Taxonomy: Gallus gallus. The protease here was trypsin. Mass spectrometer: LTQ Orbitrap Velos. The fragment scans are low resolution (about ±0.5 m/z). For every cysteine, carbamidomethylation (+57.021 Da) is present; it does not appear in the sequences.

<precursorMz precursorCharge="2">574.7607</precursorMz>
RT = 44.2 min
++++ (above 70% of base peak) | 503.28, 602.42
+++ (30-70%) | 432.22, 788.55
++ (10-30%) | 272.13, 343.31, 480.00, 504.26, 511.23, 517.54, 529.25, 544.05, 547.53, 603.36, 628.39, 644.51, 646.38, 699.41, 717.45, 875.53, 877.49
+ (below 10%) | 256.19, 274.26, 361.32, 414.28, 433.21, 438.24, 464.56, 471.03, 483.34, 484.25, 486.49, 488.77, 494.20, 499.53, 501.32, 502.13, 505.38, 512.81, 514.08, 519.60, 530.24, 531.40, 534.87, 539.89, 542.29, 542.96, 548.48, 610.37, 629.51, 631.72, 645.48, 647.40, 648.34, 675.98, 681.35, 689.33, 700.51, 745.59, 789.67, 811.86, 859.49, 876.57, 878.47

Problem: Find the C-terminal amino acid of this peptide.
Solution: Arginine, i.e. R.

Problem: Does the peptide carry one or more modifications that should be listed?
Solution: No reportable modification.

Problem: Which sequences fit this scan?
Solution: DGTSWVACPR
Posterior probability: 99%

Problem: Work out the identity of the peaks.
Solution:
256.19	b_3-H2O
272.13	y_2
274.26	b_3
343.31	b_4-H2O
361.32	b_4
414.28	y_3-H2O
432.22	y_3
433.21	y_3 isotope
480.00	y_8-H2O++
503.28	y_4
504.26	y_4 isotope
517.54	y_9++
529.25	b_5-H2O
530.24	b_5-H2O isotope
602.42	y_5
603.36	y_5 isotope
628.39	b_6-H2O
629.51	b_6-H2O isotope
646.38	b_6
647.40	b_6 isotope
699.41	b_7-H2O
700.51	b_7-H2O isotope
717.45	b_7
788.55	y_6
789.67	y_6 isotope
859.49	b_8-H2O
875.53	y_7
876.57	y_7 isotope
877.49	b_8
878.47	b_8 isotope

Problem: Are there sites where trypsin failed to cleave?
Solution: None were missed.

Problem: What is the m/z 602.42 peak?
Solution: At m/z 602.42: y_5, corresponding to the last 5 residues (VACPR), charge 1+.

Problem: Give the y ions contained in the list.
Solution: y2, y3, y4, y5, y6, y7 and y9.